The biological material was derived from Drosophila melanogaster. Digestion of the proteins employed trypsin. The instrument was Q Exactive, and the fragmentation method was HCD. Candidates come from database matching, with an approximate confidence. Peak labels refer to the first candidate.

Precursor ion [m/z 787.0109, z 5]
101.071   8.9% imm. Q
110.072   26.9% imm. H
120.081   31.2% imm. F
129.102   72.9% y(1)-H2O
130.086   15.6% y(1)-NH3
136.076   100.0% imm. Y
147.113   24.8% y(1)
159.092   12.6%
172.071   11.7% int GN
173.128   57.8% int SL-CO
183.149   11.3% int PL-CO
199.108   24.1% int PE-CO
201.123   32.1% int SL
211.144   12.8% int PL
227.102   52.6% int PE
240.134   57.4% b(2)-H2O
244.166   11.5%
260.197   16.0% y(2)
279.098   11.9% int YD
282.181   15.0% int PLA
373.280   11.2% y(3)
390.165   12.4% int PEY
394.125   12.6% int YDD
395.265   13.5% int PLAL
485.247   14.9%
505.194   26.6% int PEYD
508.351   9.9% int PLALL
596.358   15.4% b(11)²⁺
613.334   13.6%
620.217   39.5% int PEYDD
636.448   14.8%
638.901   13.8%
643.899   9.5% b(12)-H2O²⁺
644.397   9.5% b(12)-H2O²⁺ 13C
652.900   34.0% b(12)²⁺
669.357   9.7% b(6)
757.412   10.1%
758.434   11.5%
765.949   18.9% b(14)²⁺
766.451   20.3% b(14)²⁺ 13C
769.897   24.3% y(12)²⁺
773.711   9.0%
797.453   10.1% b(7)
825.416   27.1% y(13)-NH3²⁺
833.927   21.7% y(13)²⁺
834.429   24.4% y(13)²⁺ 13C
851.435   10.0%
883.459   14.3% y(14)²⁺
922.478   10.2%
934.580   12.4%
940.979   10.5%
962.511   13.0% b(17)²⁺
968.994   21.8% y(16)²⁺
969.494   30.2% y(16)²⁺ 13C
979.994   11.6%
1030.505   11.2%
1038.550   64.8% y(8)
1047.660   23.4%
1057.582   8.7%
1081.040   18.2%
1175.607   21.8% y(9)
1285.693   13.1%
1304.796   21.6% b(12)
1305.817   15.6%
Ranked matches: {"EKPNSLKPLALLPEYDDAGNVQSYLHPYEFELLK": "good, 90%"}
Modifications: none; Chemical formula: C182H276N42O55; Calculated mass: 3930.0091 Da; Error: +2.3 ppm; Backbone bonds with an ion: 15 of 33; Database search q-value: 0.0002; From protein: Exosome complex component 10 homolog (Rrp6, Q9VFF3); Neutral mass: 3930.018 Da; Stretches of unproven order: E1-L6, P8-L11, P13-E14, Y15-D17, G19-N20, S23-L25, P27-E31